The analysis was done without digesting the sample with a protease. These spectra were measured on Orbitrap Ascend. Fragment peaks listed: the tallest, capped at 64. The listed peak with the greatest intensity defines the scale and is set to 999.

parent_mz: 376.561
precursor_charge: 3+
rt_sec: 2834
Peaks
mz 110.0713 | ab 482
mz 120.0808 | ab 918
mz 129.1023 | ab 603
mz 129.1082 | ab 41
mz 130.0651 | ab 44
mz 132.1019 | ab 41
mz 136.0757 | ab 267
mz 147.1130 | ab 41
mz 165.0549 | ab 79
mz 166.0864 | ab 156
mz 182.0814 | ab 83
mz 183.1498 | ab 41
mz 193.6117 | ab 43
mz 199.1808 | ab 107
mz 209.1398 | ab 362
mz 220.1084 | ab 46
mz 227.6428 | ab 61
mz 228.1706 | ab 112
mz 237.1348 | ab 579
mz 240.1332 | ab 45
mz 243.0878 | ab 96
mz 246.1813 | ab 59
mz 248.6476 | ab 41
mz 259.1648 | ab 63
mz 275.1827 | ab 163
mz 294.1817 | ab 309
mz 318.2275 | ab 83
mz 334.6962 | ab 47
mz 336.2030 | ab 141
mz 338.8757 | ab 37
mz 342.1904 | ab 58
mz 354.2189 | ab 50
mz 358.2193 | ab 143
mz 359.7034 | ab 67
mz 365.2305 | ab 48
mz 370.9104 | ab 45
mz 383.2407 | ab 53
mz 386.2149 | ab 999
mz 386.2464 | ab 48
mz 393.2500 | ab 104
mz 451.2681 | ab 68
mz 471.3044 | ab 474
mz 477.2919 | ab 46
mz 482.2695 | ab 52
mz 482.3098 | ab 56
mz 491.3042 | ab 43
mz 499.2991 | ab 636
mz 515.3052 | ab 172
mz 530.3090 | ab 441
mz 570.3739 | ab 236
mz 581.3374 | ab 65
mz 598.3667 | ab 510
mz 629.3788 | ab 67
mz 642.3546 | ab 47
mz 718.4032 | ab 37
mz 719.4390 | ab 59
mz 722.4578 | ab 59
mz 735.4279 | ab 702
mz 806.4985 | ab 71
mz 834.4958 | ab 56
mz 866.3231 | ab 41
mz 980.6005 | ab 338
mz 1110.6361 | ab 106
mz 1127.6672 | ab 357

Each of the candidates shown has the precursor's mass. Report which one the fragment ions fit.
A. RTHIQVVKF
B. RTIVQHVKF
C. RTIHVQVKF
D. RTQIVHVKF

D fits best. Matching b and y ions: 5 for A, 7 for B, 5 for C and 11 for D.

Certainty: 99%
Marked peaks:
- 166.0864: y1
- 294.1817: y2
- 393.2500: y3
- 530.3090: y4
- 629.3788: y5
- 386.2149: b3
- 193.6117: b3 2+
- 499.2991: b4
- 598.3667: b5
- 735.4279: b6
- 834.4958: b7
- 482.2695: b4-NH3
- 581.3374: b5-NH3
- 718.4032: b6-NH3
- 359.7034: b6-NH3 2+
- 358.2193: a3
- 471.3044: a4
- 570.3739: a5
- 806.4985: a7
- 1127.6672: precursor
- 209.1398: internal VH-CO
- 228.1706: internal VK
- 237.1348: internal VH
- 336.2030: internal VHV
- 365.2305: internal HVK
- 110.0713: immonium H
- 120.0808: immonium F